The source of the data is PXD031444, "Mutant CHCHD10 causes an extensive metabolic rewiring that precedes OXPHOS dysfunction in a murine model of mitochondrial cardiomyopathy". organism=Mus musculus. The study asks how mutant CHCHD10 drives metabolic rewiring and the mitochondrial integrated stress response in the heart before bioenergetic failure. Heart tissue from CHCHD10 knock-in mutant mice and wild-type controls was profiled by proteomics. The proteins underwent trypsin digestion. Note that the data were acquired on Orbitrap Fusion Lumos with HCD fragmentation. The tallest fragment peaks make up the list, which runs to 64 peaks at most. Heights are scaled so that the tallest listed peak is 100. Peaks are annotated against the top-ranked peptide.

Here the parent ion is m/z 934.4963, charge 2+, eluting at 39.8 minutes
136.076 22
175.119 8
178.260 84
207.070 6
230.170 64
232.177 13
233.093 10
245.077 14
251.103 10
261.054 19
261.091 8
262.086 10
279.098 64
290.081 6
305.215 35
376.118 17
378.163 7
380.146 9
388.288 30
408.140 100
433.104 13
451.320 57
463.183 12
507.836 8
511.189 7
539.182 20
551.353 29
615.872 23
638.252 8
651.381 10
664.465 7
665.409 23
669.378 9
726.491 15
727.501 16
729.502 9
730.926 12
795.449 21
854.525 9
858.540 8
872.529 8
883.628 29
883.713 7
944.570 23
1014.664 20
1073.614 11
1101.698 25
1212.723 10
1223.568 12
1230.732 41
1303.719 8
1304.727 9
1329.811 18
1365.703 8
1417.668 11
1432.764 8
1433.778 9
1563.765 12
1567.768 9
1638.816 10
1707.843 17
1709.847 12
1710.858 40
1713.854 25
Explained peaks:
136.076  immonium Y
245.077  internal DE
251.103  a2
261.091  b2-H2O
279.098  b2
305.215  whole tag
376.118  internal DEM
380.146  a3
408.140  b3
451.320  y1
511.189  a4
539.182  b4
615.872  y5++
638.252  b5
651.381  internal SMK(tmtpro)
665.409  y6++
730.926  y7++
795.449  y8++
883.628  y2
1014.664  y3
1101.698  y4
1212.723  y5-H2O
1230.732  y5
1329.811  y6
1417.668  b9
Peptide call: YDEMVESMK(tmtpro)K(tmtpro) 99%
Mods: a TMTpro tag on K9 and a TMTpro tag on K10; Precursor error: +3.4 ppm; Bond coverage: 8 of 9; Protein match: 14-3-3 protein epsilon (Ywhae, P62259); Protein positions: 20-29; Taxon: Mus musculus; Order not shown by the fragments: Y1-D2